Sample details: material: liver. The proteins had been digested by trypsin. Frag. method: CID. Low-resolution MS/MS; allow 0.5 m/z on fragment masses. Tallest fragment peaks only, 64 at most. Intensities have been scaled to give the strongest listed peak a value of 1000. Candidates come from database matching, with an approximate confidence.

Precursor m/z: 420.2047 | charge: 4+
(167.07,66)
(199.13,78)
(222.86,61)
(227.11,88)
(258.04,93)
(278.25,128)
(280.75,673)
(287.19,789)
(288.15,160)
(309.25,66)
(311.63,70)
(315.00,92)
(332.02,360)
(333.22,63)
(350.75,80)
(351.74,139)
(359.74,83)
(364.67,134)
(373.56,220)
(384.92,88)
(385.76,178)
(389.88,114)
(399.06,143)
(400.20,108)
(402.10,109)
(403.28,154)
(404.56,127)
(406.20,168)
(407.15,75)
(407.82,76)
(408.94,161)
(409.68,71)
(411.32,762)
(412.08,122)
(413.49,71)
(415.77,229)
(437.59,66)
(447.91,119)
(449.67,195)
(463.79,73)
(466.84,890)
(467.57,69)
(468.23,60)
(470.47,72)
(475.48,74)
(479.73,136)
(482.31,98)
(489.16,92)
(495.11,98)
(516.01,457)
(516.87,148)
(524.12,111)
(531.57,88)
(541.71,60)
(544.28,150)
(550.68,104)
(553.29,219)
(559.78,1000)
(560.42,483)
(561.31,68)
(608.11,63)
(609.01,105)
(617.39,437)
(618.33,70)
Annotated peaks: y4(2+) 287.19 | y7(2+) 466.84 | y9(2+) 559.78 | b2 332.02 | b4(2+) 280.75 | b9(2+) 553.29 | b6(2+) or y9(3+) 373.56 | y10(2+) or b5 617.39
Best hit: (+57.02)-HHLDGETEEERIR, 70%; alternatively HH(+57.02)LDGETEEERIR, 10%; alternatively H(+57.02)HLDGETEEERIR, 10%
Same sequence; the site is what is uncertain.
Neutral mass: 1676.790 Da